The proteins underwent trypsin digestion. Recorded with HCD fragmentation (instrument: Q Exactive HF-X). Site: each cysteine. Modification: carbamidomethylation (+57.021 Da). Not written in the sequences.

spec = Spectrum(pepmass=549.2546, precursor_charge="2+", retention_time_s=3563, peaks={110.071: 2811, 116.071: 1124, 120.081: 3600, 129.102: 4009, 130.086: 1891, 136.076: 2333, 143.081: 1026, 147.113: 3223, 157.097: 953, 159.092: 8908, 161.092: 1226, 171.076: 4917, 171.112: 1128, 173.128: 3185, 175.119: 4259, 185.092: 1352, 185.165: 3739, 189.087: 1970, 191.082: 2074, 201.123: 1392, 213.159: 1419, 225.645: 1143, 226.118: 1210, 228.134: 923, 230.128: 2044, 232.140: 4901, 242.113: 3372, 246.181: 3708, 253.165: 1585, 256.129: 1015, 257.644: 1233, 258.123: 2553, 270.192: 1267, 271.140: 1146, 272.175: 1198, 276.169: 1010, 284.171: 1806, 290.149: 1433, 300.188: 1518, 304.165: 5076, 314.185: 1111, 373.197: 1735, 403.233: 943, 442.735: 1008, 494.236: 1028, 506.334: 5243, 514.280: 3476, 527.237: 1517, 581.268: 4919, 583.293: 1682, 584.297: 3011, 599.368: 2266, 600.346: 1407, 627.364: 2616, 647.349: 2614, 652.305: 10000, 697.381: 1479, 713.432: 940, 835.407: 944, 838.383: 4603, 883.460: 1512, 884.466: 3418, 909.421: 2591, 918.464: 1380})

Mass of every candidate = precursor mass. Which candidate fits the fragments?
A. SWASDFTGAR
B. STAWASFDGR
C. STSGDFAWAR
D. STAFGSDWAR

STAWASFDGR (B).

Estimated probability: 99%
Labelled peaks:
120.08: imm(F)
159.09: imm(W)
161.09: a2
171.08: b2-18
175.12: y1
189.09: b2
232.14: y2
242.11: b3-18
494.24: y4
581.27: y5
652.31: y6
838.38: y7
909.42: y8